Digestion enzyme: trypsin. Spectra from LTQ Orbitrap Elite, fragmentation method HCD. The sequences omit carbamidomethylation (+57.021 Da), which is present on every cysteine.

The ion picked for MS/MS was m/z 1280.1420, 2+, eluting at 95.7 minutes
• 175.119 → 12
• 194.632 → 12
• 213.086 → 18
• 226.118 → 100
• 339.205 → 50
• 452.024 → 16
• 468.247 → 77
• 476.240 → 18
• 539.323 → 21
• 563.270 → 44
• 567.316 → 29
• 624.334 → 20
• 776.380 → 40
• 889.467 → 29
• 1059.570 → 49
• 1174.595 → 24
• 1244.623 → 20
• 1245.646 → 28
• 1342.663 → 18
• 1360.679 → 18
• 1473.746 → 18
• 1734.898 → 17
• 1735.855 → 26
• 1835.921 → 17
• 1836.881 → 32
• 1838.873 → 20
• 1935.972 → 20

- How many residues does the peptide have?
  Peptide length = 24 residues.

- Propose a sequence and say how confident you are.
  GVPQIEVTFDLDAN[Deamidated]GILNVSAEEK
Reliability: 99%

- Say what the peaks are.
  internal PQ = 226.118, internal PQIE = 468.247, internal PQI = 339.205, y_10 = 1059.570, y_5 = 563.270, y_7 = 776.380, y_17 = 1836.881, internal PQIEV = 567.316, y_8 = 889.467, y_12 = 1245.646, y_16 = 1735.855, y_11 = 1174.595, y_18 = 1935.972, b_6 = 624.334, y_13-H2O = 1342.663, y_14 = 1473.746, y_13 = 1360.679, y_4 = 476.240

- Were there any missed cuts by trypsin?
  Zero.

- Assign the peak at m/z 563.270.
  The ion at m/z 563.270 is y_5, corresponding to the last 5 residues (SAEEK), charge 1+.

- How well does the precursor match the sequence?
  Using the theoretical m/z of 1280.1449, one obtains an error of -2.2 ppm.

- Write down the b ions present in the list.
  b6.